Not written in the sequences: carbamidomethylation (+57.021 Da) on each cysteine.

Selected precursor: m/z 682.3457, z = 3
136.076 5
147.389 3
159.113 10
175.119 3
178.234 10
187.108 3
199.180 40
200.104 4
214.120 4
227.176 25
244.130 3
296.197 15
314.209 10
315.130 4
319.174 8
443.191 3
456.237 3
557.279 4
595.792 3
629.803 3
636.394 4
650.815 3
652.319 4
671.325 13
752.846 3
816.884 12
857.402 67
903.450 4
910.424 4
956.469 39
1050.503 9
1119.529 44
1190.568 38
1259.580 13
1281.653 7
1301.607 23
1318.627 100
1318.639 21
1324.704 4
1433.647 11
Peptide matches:
* LLSVGAADGAAYVWNTHSGR [secure, 99%]
PTMs: none; Molecular formula: C90H137N27O28; Monoisotopic mass: 2044.0126 Da; Precursor error: +1.3 ppm; Backbone bonds with an ion: 15 of 19; Observed mass: 2044.015 Da
Marked peaks: 175.12 is y1, 319.17 is y3, 456.24 is y4, 557.28 is y5, 671.33 is y6, 857.40 is y7, 956.47 is y8, 1119.53 is y9, 1190.57 is y10, 595.79 is y10++, 1318.63 is y12, 1433.65 is y13, 752.85 is y14++, 816.88 is y16++, 227.18 is b2, 314.21 is b3, 1301.61 is y12-NH3, 650.82 is y12-H2O++, 296.20 is b3-H2O, 199.18 is a2, 159.11 is int(SV-CO), 187.11 is int(SV), 200.10 is int(GAA), 244.13 is int(SVG), 315.13 is int(GAAD), 136.08 is imm Y

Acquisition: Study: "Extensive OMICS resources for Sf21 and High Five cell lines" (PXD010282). Species in the dataset: Spodoptera frugiperda and Trichoplusia ni. The sample: strain: High Five; material: cells; extract: tryptic peptides, high pH reversed-phase prefractionated; method: MaxQuant Andromeda peak list, HCD FTMS. For digestion, trypsin was used. The software merged each recognised isotope cluster into one peak at charge 1.